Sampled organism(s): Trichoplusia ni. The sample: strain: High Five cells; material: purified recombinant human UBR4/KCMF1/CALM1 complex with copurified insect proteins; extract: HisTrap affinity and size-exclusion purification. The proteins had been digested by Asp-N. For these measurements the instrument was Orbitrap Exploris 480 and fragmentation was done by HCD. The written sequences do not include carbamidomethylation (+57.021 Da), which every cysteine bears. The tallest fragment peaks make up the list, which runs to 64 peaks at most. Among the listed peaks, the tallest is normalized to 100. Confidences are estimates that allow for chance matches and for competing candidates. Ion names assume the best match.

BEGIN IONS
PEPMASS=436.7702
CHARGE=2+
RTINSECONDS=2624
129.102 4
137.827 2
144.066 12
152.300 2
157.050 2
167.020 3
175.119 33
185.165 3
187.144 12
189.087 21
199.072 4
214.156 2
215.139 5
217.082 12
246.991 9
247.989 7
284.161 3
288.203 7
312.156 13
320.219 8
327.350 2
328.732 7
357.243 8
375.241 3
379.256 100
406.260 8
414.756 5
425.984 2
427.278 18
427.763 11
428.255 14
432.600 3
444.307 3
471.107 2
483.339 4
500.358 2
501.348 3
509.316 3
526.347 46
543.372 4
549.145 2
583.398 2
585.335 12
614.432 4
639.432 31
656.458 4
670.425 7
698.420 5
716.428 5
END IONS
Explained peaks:
175.119,y1
187.144,internal TL-CO
189.087,a2
199.072,b2-H2O
215.139,internal TL
217.082,b2
288.203,y2
312.156,b3-H2O
320.219,y5-NH3(2+)
328.732,y5(2+)
379.256,y6(2+)
427.278,y3-NH3
427.763,prec-H2O(2+)
428.255,prec-NH3(2+)
444.307,y3
526.347,y4-NH3
543.372,y4
585.335,b5
639.432,y5-NH3
656.458,y5
670.425,a6
698.420,b6
Proposed sequence: DTLVRLR
How sure: very strong
Elemental formula: C37H69N13O11
Precursor mass error: +2.2 ppm
Intensity explained: 77%
Cleavages seen: 6 of 6
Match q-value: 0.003
Protein: Dynactin subunit 1 (LOC113492373, A0A7E5VBP3)
Residues: 373-379
Order not fixed by the main ion series: none